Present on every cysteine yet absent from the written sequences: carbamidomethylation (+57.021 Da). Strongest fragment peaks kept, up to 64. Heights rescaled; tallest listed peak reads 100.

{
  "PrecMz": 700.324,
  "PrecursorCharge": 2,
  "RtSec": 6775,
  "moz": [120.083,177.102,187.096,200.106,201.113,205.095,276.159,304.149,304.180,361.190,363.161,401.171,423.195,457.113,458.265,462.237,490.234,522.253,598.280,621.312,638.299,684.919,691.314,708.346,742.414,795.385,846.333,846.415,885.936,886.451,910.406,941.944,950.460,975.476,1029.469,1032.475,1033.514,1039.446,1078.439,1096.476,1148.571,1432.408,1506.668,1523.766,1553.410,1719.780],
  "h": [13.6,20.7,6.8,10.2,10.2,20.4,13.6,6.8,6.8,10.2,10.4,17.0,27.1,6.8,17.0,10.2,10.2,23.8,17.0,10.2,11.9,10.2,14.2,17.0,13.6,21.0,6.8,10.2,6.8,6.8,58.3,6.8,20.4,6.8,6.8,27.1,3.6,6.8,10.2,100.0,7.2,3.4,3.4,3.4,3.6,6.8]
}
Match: GFVGEDSSVVM(ox)EK (0.99)
Modifications: oxidation on M11
Molecular formula: C59H94N14O23S
Calculated monoisotopic mass: 1398.6337 Da
Explained intensity: 64%
Observed mass: 1398.633 Da
Termini: one end was not made by the enzyme
Order not fixed by the main ion series: G1-F2, E12-K13
Fragment assignments:
- F immonium, 120.083
- a2+, 177.102
- b2+, 205.095
- y2+, 276.159
- b4+, 361.190
- y3+, 423.195
- b5+, 490.234
- y4+, 522.253
- y11++, 598.280
- y5+, 621.312
- precursor-H2O++, 691.314
- y6+, 708.346
- y7+, 795.385
- y8-CH4SO+, 846.415
- y8+, 910.406
- y10-CH4SO+, 1032.475
- y9+, 1039.446
- y10+, 1096.476

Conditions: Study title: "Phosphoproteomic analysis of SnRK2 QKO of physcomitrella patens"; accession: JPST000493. Experimental condition: organism: Physcomitrella patens. Proteins were digested with trypsin. Data were collected on TripleTOF 5600.